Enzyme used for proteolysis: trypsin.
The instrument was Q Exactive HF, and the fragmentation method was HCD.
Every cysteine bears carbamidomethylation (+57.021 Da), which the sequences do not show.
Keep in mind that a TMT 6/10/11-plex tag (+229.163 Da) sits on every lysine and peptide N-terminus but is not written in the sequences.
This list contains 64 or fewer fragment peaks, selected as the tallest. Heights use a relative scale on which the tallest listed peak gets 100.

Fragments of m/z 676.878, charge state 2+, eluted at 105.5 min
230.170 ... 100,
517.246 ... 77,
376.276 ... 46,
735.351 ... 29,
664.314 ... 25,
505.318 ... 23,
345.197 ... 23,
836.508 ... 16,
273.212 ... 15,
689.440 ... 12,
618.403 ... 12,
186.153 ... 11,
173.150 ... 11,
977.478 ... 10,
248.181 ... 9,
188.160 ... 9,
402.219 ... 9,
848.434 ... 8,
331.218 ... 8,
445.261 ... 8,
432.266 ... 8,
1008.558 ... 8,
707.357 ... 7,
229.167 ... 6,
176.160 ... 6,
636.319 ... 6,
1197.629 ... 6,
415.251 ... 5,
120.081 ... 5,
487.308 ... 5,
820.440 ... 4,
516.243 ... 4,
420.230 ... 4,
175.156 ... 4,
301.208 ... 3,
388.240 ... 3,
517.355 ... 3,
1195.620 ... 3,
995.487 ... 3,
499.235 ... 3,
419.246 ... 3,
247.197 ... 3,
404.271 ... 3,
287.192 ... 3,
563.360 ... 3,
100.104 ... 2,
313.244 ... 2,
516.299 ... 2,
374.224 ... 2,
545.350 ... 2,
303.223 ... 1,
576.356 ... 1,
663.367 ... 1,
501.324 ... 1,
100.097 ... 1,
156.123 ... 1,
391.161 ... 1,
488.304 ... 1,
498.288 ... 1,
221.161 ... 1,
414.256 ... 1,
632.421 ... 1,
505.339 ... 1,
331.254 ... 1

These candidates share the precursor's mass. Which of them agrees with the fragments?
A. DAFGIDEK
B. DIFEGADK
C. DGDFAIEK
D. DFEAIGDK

C. How many b and y ions does each candidate match? 6 for A, 4 for B, 13 for C and 4 for D.

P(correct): 99%
Peak identities: 376.276: y1, 505.318: y2, 618.403: y3, 689.440: y4, 836.508: y5, 1008.558: y7, 345.197: b1, 402.219: b2, 517.246: b3, 664.314: b4, 735.351: b5, 848.434: b6, 977.478: b7, 487.308: y2-H2O, 499.235: b3-H2O, 374.224: a2, 636.319: a4, 707.357: a5, 820.440: a6, 391.161: int GDFA, 120.081: imm(F), 230.170: whole tag